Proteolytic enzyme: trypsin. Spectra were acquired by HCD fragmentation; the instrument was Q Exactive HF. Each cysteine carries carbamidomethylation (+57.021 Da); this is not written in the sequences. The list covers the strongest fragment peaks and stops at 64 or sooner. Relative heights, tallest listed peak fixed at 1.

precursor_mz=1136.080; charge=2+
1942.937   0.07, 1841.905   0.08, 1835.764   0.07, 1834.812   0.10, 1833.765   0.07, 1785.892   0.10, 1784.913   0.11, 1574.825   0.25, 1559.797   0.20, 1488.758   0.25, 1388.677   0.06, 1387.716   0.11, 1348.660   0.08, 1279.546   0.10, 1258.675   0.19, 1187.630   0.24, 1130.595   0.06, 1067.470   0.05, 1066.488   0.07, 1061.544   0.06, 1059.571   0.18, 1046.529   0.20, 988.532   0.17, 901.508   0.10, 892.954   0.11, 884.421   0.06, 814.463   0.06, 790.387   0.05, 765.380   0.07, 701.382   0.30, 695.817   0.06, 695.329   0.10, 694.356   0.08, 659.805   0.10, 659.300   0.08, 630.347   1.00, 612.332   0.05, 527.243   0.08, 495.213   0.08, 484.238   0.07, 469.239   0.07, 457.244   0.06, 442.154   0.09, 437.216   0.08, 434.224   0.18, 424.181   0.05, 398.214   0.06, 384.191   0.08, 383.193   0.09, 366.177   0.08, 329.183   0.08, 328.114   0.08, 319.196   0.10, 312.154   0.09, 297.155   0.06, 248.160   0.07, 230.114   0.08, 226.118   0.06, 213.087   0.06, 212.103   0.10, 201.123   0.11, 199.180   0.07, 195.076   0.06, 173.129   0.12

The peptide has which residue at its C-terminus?
K (lysine).

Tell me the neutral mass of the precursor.
In daltons, 2270.145, from (m/z − 1.00728) × 2.

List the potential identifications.
SLQTGPGAATEAGAASSLAPVDATK
Confidence: 99%
Lower-ranked matches: none

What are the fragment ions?
173.129 (a2), 201.123 (b2), 212.103 (internal GPG), 226.118 (internal PGA), 230.114 (internal QT), 248.160 (y2), 297.155 (internal PGAA), 312.154 (b3-NH3), 319.196 (y3), 329.183 (b3), 383.193 (internal APVD), 384.191 (internal QTGP), 434.224 (y4), 469.239 (b5-H2O), 484.238 (internal PVDAT), 527.243 (internal PGAATE), 612.332 (y6-H2O), 630.347 (y6), 694.356 (y15^2+), 695.329 (b8-NH3), 701.382 (y7), 765.380 (b9-H2O), 814.463 (y8), 892.954 (y20^2+), 901.508 (y9), 988.532 (y10), 1059.571 (y11), 1130.595 (y12), 1187.630 (y13), 1258.675 (y14), 1387.716 (y15), 1488.758 (y16), 1559.797 (y17), 1784.913 (y20), 1841.905 (y21)